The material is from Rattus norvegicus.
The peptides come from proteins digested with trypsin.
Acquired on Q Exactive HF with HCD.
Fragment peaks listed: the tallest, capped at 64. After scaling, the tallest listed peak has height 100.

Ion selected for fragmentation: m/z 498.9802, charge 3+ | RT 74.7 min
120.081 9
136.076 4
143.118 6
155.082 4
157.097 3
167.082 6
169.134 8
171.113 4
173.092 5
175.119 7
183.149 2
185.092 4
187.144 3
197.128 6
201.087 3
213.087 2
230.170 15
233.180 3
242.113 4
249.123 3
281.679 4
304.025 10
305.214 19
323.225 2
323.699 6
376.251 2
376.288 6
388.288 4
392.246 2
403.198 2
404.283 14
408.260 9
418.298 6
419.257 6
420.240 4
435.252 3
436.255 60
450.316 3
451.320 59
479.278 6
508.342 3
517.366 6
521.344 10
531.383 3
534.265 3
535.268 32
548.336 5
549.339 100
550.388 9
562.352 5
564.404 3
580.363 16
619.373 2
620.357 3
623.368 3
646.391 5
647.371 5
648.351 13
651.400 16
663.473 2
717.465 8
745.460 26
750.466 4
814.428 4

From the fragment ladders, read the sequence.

The precursor m/z of 498.9802 at charge 3+ translates to a neutral mass of 1493.919 Da.

Take water plus a proton (19.018) as the start and read the y series from the C-terminus:
y1 451.320: +432.302 = K(+304.21)
y2 580.363: +129.043 = E
y3 651.400: +71.037 = A
y4 750.466: +99.066 = V
Mass difference, last y ion to MH+: 744.46 = an open gap

We read the b series from the N-terminus, starting from a proton (1.007):
b1 436.255: +435.248 = M with the terminal +304.21
b2 549.339: +113.084 = L/I
b3 646.391: +97.052 = P
b4 745.460: +99.069 = V

[TMTpro]-MIPVVAEK[TMTpro], calculated mass 1493.914 Da, is the peptide that was matched. The steps do not tell L from I, so the letters chosen there are not shown by the ladders.

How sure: confident, 99%
Assigned peaks:
549.34  b2
436.26  b1
451.32  y1
745.46  b4
305.21  cleaved tag
580.36  y2
651.40  y3
521.34  a2
408.26  a1
169.13  PV-CO internal
717.47  a4
197.13  PV internal
143.12  VA-CO internal
562.35  y2-H2O
173.09  AE-CO internal
646.39  b3
750.47  y4
281.68  y2-H2O(2+)
171.11  VA internal
201.09  AE internal